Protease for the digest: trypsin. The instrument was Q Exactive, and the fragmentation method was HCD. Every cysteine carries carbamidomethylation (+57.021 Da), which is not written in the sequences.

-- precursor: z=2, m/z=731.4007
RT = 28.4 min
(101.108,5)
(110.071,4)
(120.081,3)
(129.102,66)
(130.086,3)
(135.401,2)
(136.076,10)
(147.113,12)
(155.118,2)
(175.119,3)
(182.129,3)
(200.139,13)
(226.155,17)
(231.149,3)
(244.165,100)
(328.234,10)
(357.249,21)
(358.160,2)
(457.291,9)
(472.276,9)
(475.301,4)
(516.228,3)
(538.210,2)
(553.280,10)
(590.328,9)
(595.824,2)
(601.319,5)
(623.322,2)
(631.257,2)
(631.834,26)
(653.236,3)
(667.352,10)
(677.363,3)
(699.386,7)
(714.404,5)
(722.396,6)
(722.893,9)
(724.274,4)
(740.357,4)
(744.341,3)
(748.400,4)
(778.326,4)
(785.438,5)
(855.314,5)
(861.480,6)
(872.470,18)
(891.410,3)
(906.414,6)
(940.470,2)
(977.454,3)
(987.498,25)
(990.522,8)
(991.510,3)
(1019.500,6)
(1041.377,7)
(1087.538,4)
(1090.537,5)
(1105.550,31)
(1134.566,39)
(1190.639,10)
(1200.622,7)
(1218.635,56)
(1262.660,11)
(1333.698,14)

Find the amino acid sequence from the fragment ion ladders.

The precursor's neutral mass is 1460.787 Da, given m/z 731.4007 and charge 2+.

y ladder, starting at 19.018 for water plus a proton, read from the C-terminus:
y1 147.113: +128.095 = K
y2 244.165: +97.052 = P
y3 357.249: +113.084 = L/I
y4 472.276: +115.027 = D
y5 601.319: +129.043 = E
y6 714.404: +113.085 = L/I
y7 785.438: +71.034 = A
y8 872.470: +87.032 = S
y9 987.498: +115.028 = D
y10 1134.566: +147.068 = F
y11 1262.660: +128.094 = K
y12 1333.698: +71.038 = A
From the final y ion to the whole peptide (MH+): 128.10 = K

The b ladder begins at 1.007 (a proton) and is read from the N-terminus:
b2 200.139: +199.132 = a gap that may be A + K (this step gives no order)
b3 328.234: +128.095 = K
b4 475.301: +147.067 = F
b5 590.328: +115.027 = D
b6 677.363: +87.035 = S
b7 748.400: +71.037 = A
b8 861.480: +113.080 = L/I
b9 990.522: +129.042 = E
b10 1105.550: +115.028 = D
b11 1218.635: +113.085 = L/I
From the final b ion to the full peptide (MH+, water subtracted): 225.15 = a gap that may be K + P (this step gives no order)

The sequence assigned to this spectrum is KAKFDSALEDLPK, and its computed mass is 1460.787 Da. These steps cannot tell L from I.

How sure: 99%
Ion assignments: [(101.11, "a(1)"), (120.08, "immonium F"), (129.10, "y(1)-18"), (130.09, "y(1)-17"), (147.11, "y(1)"), (182.13, "b(2)-18"), (200.14, "b(2)"), (226.16, "y(2)-18"), (244.17, "y(2)"), (328.23, "b(3)"), (357.25, "y(3)"), (358.16, "internal LED"), (457.29, "b(4)-18"), (472.28, "y(4)"), (475.30, "b(4)"), (553.28, "b(10)^2"), (590.33, "b(5)"), (601.32, "y(5)"), (623.32, "y(11)-17^2"), (631.83, "y(11)^2"), (667.35, "y(12)^2"), (677.36, "b(6)"), (714.40, "y(6)"), (722.40, "p-18^2"), (722.89, "p-17^2"), (748.40, "b(7)"), (785.44, "y(7)"), (861.48, "b(8)"), (872.47, "y(8)"), (987.50, "y(9)"), (990.52, "b(9)"), (1087.54, "b(10)-18"), (1105.55, "b(10)"), (1134.57, "y(10)"), (1190.64, "a(11)"), (1200.62, "b(11)-18"), (1218.64, "b(11)"), (1262.66, "y(11)"), (1333.70, "y(12)")]